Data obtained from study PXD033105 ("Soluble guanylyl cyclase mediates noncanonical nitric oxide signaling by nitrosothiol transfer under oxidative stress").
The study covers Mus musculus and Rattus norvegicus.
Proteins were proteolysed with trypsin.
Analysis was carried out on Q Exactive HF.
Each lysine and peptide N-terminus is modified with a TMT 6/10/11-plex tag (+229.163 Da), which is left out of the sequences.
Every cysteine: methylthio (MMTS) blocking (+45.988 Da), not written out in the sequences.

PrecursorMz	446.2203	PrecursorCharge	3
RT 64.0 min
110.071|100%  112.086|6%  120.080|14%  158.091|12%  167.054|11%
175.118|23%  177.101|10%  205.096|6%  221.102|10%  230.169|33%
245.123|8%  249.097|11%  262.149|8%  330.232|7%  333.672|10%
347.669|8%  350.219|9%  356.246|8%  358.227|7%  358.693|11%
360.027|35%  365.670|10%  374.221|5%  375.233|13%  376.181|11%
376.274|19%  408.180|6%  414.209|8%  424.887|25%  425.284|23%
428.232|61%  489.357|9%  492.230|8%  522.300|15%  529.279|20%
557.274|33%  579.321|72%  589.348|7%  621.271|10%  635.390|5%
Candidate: M[Oxidation]DEHGFISR (secure)
Chemical formula: C54[13C]4H90N15[15N]O18S
Calculated monoisotopic mass: 1335.6444 Da
Precursor mass error: -4.0 ppm
Intensity explained: 68%
Backbone bonds with an ion: 7 of 8
Order not shown by the fragments: M1-D2
Assigned peaks:
110.071  imm. H
579.321  y5
428.232  b2-64
557.274  b3-64
230.169  whole tag
424.887  p-64^3+
175.118  y1
522.300  y4
120.080  imm. F
375.233  y3
158.091  y1-17
358.693  y6^2+
621.271  b3
177.101  internal-GF-28
262.149  y2
245.123  y2-17
414.209  y7-18^2+
492.230  b2
205.096  internal-GF
112.086  imm. R-17
408.180  b5^2+